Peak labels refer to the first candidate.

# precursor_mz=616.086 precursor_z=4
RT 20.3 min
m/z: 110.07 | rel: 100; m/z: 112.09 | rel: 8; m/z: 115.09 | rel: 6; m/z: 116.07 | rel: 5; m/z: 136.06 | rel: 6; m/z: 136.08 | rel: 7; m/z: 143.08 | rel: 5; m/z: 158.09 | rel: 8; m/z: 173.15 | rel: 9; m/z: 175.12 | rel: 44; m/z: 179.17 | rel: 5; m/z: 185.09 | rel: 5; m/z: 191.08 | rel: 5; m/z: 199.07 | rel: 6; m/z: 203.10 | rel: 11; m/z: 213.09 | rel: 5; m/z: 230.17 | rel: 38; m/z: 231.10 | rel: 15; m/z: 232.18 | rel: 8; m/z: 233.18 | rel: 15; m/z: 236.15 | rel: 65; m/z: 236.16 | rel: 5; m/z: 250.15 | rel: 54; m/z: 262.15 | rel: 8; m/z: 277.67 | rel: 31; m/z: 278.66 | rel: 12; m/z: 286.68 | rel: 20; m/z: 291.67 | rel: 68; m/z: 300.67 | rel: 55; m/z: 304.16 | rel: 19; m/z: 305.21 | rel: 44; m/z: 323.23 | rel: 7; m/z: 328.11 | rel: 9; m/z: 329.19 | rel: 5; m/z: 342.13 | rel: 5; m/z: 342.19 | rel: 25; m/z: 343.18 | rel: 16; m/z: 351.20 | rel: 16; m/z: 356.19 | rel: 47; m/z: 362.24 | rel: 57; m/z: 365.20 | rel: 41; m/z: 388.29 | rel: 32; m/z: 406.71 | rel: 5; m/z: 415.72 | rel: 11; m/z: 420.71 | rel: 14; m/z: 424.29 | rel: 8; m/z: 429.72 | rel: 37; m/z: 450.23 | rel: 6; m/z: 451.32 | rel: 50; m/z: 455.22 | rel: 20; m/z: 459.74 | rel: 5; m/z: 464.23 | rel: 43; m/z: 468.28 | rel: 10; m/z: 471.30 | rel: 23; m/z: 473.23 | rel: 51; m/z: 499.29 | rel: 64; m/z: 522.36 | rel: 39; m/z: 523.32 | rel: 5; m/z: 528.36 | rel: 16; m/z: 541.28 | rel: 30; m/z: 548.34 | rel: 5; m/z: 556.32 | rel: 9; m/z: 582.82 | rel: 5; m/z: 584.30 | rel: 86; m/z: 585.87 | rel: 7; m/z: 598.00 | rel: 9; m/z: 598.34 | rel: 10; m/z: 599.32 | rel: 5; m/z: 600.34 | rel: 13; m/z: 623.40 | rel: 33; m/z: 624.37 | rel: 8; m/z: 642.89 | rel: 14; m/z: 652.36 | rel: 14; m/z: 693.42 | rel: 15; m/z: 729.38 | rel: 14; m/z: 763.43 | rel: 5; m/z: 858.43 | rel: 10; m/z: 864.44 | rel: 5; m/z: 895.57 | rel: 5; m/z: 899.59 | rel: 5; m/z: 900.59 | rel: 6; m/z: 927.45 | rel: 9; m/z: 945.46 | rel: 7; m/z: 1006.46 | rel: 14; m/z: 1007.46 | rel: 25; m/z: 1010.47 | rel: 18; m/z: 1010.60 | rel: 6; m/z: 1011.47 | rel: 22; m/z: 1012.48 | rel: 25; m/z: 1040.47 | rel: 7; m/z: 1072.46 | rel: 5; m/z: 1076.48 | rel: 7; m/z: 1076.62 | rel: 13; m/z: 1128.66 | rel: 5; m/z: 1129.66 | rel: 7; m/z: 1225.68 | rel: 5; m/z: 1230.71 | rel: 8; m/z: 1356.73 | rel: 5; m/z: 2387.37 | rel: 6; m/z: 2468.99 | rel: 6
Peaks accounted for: y1+ +K[+304.2071] at 451.32; y2+ +A at 522.36; y3+ +T at 623.40; y4++ +K[+304.2071] at 528.36; y5++ +D at 585.87; y6++ +N at 642.89; y7++ +T at 693.42; b1+ +[+304.2071]-G at 362.24; b2+ +H at 499.29; b2++ at 250.15; b3+ +T at 600.34; b3++ at 300.67; b4+ +E at 729.38; b4++ at 365.20; b5+ +E at 858.43; b5++ at 429.72; b6+ +S at 945.46; b6++ at 473.23; b3-H2O++ at 291.67; b4-H2O++ at 356.19; b5-H2O++ at 420.71; b6-H2O+ at 927.45; b6-H2O++ at 464.23; a2+ at 471.30; TE-CO internal at 203.10; TE-H2O internal at 213.09; TE internal at 231.10; DK[+304.2071] internal at 548.34; TNDK[+304.2071] internal at 763.43; imm H at 110.07; cleaved tag at 305.21
Peptide call: [+304.2071]-GHTEESMTNDK[+304.2071]TAK[+304.2071]
Estimated confidence: very high, 99%
Modifications: a TMTpro tag on the N-terminus, a TMTpro tag on K11 and a TMTpro tag on K14
Formula: C85[13C]21H176N22[15N]6O35S
Calculated monoisotopic mass: 2460.3100 Da
Source protein: Proliferation marker protein Ki-67 (MKI67, P46013)
Stretches of unproven order: none

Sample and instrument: Source species: Homo sapiens. Conditions of this sample: strain: LNCaP; material: nuclear lysate. Digestion: trypsin. Spectra were acquired by HCD fragmentation; the instrument was Orbitrap Exploris 480.